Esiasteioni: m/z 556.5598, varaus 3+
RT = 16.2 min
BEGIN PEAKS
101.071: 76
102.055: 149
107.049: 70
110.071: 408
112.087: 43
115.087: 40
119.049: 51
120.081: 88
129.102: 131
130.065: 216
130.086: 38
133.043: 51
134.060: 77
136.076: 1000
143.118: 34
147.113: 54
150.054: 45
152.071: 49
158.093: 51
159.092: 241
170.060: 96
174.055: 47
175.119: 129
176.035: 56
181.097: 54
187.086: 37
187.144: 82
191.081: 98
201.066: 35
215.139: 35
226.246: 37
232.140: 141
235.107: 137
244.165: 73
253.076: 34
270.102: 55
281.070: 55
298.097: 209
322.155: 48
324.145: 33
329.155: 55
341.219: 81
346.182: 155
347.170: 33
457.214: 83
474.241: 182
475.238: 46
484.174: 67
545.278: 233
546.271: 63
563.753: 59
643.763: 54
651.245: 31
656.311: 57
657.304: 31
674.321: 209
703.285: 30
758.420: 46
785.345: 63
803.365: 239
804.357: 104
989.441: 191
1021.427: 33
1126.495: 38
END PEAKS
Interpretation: YW(diox)C(cam)HWEEAQNGR 0.90
Calculated mass: 1666.6583 Da | Precursor error: -0.4 ppm | Explained intensity: 65% | Cleavages seen: 10 of 11 | Neutral mass: 1666.658 Da | Order not fixed by the main ion series: Y1-W2
Fragment annotation:
BEGIN PEAKS
101.071: 76 (Imm-Q)
102.055: 149 (Imm-E)
107.049: 70 (unassigned)
110.071: 408 (Imm-H)
112.087: 43 (Imm-R-NH3)
115.087: 40 (unassigned)
119.049: 51 (unassigned)
120.081: 88 (unassigned)
129.102: 131 (unassigned)
130.065: 216 (unassigned)
130.086: 38 (unassigned)
133.043: 51 (Imm-C(cam))
134.060: 77 (unassigned)
136.076: 1000 (Imm-Y)
143.118: 34 (unassigned)
147.113: 54 (unassigned)
150.054: 45 (unassigned)
152.071: 49 (unassigned)
158.093: 51 (y1-NH3)
159.092: 241 (Imm-W)
170.060: 96 (unassigned)
174.055: 47 (unassigned)
175.119: 129 (y1)
176.035: 56 (unassigned)
181.097: 54 (unassigned)
187.086: 37 (unassigned)
187.144: 82 (unassigned)
191.081: 98 (unassigned)
201.066: 35 (unassigned)
215.139: 35 (unassigned)
226.246: 37 (unassigned)
232.140: 141 (y2)
235.107: 137 (unassigned)
244.165: 73 (unassigned)
253.076: 34 (unassigned)
270.102: 55 (int(C(cam)H-CO))
281.070: 55 (unassigned)
298.097: 209 (int(C(cam)H))
322.155: 48 (unassigned)
324.145: 33 (int(HW))
329.155: 55 (y3-NH3)
341.219: 81 (unassigned)
346.182: 155 (y3)
347.170: 33 (unassigned)
457.214: 83 (y4-NH3)
474.241: 182 (y4)
475.238: 46 (unassigned)
484.174: 67 (int(C(cam)HW))
545.278: 233 (y5)
546.271: 63 (unassigned)
563.753: 59 (y9^2)
643.763: 54 (y10^2)
651.245: 31 (unassigned)
656.311: 57 (y6-H2O)
657.304: 31 (unassigned)
674.321: 209 (y6)
703.285: 30 (unassigned)
758.420: 46 (unassigned)
785.345: 63 (y7-H2O)
803.365: 239 (y7)
804.357: 104 (unassigned)
989.441: 191 (y8)
1021.427: 33 (unassigned)
1126.495: 38 (y9)
END PEAKS

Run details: The proteins had been digested by trypsin. MS instrument: Orbitrap Exploris 480.